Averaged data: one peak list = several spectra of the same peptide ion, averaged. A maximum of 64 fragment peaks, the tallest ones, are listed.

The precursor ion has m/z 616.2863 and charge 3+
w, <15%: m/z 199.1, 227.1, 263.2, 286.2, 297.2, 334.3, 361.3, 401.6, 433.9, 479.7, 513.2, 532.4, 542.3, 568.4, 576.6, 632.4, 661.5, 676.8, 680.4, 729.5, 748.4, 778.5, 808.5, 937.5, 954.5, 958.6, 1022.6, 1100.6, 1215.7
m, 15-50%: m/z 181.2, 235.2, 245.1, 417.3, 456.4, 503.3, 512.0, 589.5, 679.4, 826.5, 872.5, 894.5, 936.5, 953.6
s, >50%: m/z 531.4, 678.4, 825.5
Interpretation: M(ox)PHLHDFQFFNNQR
ID confidence: high
Close rivals: none in contention
PTMs: oxidation on M1
Elemental formula: C83H115N25O22S
Monoisotopic mass: 1845.8369 Da
Matched peaks: 825.5 = y6, 678.4 = y5, 531.4 = y4, 953.6 = y7, 826.5 = y6 isotope, 679.4 = y5 isotope, 512.0 = b8 2+, 936.5 = y7-NH3, 245.1 = b2, 894.5 = b7, 417.3 = y3, 1100.6 = y8, 532.4 = y4 isotope, 954.5 = y7 isotope, 937.5 = y7-NH3 isotope, 661.5 = y5-NH3, 808.5 = y6-NH3, 676.8 = y10 2+, 632.4 = b5, 1215.7 = y9, 1022.6 = b8, 286.2 = y2-NH3, 729.5 = b6-H2O, 227.1 = b2-H2O

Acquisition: Species sampled: Zea mays. How were the ions fragmented? By HCD. Fragment masses are of low resolution, good to about 0.5 m/z.